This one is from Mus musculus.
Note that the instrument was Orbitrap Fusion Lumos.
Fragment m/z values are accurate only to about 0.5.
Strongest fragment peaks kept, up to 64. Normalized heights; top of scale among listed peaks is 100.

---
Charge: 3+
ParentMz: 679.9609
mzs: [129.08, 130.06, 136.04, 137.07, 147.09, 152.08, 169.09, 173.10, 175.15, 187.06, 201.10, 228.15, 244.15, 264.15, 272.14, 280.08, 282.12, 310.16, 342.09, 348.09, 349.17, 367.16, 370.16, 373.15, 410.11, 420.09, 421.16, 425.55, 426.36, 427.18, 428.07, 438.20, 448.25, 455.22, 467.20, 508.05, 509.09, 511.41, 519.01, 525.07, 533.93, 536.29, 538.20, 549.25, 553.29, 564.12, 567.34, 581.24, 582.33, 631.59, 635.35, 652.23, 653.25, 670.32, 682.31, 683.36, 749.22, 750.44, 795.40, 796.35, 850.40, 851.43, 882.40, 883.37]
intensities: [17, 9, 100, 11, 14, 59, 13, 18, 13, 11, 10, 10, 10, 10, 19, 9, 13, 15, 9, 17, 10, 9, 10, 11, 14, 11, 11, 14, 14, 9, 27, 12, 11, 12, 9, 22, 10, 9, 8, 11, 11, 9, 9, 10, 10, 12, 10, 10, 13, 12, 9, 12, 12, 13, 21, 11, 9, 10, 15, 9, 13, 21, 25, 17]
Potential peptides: {"TGS(+79.97)NISGASSDVSLDEQYK": "55%", "T(+79.97)GSNISGASSDVSLDEQYK": "30%", "TGSNIS(+79.97)GASSDVSLDEQYK": "5%"}
Source protein: Oxysterol-binding protein 1 (Osbp, Q3B7Z2)
Taxon: Mus musculus
Annotated peaks for the first candidate: 136.04 -> imm Y; 428.07 -> b9++; 882.40 -> y7; 682.31 -> y5; 129.08 -> y1-H2O; 883.37 -> y7 M+1; 795.40 -> y6; 310.16 -> y2; 147.09 -> y1; 670.32 -> b8-H3PO4; 438.20 -> y3; 455.22 -> b5-H3PO4; 421.16 -> y3-NH3; 683.36 -> y5 M+1; 567.34 -> y4; 553.29 -> b5; 549.25 -> y4-H2O or y9++; 796.35 -> y6 M+1; 342.09 -> b4-H3PO4